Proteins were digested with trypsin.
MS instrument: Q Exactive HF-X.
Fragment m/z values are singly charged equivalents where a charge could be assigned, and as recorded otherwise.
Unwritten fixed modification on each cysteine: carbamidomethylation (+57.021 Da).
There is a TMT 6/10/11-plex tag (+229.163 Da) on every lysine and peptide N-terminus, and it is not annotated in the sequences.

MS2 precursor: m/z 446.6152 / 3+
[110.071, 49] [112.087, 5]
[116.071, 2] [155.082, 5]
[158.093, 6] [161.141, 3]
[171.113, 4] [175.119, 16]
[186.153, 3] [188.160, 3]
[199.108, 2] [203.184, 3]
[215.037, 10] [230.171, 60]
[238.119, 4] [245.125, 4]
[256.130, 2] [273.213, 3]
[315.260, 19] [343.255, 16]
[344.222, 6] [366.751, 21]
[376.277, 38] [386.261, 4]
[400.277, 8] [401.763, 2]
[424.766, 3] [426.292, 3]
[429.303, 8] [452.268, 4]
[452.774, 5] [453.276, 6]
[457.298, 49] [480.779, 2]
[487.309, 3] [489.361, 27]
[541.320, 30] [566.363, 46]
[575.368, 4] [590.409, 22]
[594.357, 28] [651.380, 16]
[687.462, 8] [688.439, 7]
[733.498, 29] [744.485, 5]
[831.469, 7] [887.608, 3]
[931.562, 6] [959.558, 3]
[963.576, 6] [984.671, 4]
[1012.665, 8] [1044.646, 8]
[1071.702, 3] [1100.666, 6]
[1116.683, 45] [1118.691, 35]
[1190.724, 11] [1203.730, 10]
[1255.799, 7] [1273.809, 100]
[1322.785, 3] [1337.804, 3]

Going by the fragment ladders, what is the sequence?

For precursor m/z 446.6152 and charge 3+: neutral mass 1336.824 Da.

Here is the y series, read from the C-terminus and starting from water plus a proton (19.018):
y1 376.277: +357.259 = K(+229.16)
y2 489.361: +113.084 = L/I
y3 590.409: +101.048 = T
y4 687.462: +97.053 = P
y5 744.485: +57.023 = G
What is left from the last y ion to MH+: 593.35 = residues left unassigned

Series: b; read from: N-terminus; start: a proton (1.007):
b1 343.255: +342.248 = L/I with the terminal +229.16
b2 400.277: +57.022 = G
b3 457.298: +57.021 = G
b4 594.357: +137.059 = H
b5 651.380: +57.023 = G

Matched peptide: IGGHGPTLK. Calculated mass: 1336.823 Da. Telling L from I takes more than these masses.

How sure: 0.99
Fragment annotation: 110.07 (imm(H)) | 230.17 (tag ion) | 238.12 (internal GPT-H2O) | 256.13 (internal GPT) | 315.26 (a1) | 343.26 (b1) | 376.28 (y1) | 400.28 (b2) | 429.30 (a3) | 457.30 (b3) | 489.36 (y2) | 566.36 (a4) | 590.41 (y3) | 594.36 (b4) | 651.38 (b5) | 687.46 (y4) | 744.49 (y5) | 831.47 (b7-H2O)